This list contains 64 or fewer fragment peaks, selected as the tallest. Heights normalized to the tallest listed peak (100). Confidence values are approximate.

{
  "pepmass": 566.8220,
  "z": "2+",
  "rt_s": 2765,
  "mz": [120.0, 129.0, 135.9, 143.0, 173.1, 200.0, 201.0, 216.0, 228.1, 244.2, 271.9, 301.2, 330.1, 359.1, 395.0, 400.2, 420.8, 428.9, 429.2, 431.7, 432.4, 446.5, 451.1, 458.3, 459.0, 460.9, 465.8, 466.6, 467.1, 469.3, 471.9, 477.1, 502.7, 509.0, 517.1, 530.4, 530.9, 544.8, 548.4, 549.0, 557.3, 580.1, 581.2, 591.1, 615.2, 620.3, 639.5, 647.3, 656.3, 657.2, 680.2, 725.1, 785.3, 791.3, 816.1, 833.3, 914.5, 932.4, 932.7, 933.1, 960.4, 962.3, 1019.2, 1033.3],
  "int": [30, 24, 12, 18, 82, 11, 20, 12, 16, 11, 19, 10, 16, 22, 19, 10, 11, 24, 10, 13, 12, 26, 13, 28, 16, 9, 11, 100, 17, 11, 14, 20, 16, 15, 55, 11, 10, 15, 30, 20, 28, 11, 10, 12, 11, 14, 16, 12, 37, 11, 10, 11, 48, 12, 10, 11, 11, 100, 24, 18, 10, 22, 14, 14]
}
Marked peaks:
120.0 → Imm-F
129.0 → y1-H2O+
173.1 → a2+
201.0 → b2+
244.2 → y2+
301.2 → y3+
330.1 → b3-H2O+
429.2 → y4+
466.6 → y8++
477.1 → b4+
517.1 → y9++
557.3 → y5+
656.3 → y6+
657.2 → y6+ iso1
785.3 → y7+
932.4 → y8+
1033.3 → y9+
Candidate: VTFEVKQGPK
Conf.: confident, 99%
Formula: C52H85N13O15
Monoisotopic mass: 1131.6288 Da
Precursor mass error: +0.6 ppm
Intensity explained: 47%
Protein: Cold shock-like protein CspA (H16_B0002, Q0K5B6)
Residues: 48-57
Taxon: Cupriavidus necator
Stretches of unproven order: P9-K10

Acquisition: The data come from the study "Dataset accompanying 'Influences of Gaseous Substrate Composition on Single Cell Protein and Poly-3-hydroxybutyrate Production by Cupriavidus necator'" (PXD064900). Taxon: Cupriavidus necator H16. Cupriavidus necator was grown in bioreactors on different H2:CO2 gas ratios (1:1, 3:1, 8:1) to study single cell protein and PHB production. Cell pellets were sampled on days 0, 1 and 7 for label-free proteomics to compare protein expression across gas ratios and time. Cell lysis and trypsin digestion by pressure cycling; nanoLC 240 min on Ultimate 3000 with Orbitrap Fusion Lumos, data-dependent OT-IT acquisition; label-free quantification in Proteome Discoverer. The sample: strain: H16 (ATCC 17699); material: cell pellet; medium: defined minimal medium DSM 55 modified. For digestion, trypsin was used. Source instrument: Orbitrap Fusion Lumos. The fragment scans are low resolution (about ±0.5 m/z).